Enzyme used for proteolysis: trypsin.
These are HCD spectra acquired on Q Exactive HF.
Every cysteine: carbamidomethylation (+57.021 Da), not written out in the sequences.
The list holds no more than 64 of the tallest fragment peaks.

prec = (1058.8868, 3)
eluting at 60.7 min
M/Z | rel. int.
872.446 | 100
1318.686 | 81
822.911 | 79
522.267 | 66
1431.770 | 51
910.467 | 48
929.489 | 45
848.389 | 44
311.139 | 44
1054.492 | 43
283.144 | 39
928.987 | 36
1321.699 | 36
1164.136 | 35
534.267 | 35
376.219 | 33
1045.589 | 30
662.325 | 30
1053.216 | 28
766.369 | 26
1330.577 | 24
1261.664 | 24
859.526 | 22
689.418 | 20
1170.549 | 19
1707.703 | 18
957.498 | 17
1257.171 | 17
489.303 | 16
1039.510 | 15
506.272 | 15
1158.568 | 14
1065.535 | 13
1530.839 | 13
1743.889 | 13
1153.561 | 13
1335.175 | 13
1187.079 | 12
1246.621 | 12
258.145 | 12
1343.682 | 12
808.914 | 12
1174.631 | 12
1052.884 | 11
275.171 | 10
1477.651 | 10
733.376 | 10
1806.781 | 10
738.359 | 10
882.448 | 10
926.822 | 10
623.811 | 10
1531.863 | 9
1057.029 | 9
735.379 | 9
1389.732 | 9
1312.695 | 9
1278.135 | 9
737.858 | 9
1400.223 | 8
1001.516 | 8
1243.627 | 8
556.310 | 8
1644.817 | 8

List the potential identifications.
1) [Gln->pyro-Glu]-QTALHQADLREPMGLVIGSEGEGLSLLTQK [0.99]

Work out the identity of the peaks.
b16++ 872.446
y13 1318.686
b15++ 822.911
y14 1431.770
b17++ isotope 929.489
b8 848.389
b17++ 928.987
y22++ 1164.136
b5 534.267
y3 376.219
y10 1045.589
b6 662.325
p-NH3+++ 1053.216
b14++ 766.369
y12 1261.664
y8 859.526
y6 689.418
b18++ 957.498
y24++ 1257.171
y4 489.303
a5 506.272
b22++ 1158.568
b20++ 1065.535
y15 1530.839
b16 1743.889
b26-NH3++ 1335.175
b23++ 1187.079
b11 1246.621
y2-NH3 258.145
b12 1343.682
y11 1174.631
p-H2O+++ 1052.884
y2 275.171
b13++ isotope 738.359
b11++ 623.811
b20-NH3++ 1057.029
y26++ 1389.732
y25-NH3++ 1312.695
b25-H2O++ 1278.135
b13++ 737.858
b27++ 1400.223
b24++ 1243.627
b15 1644.817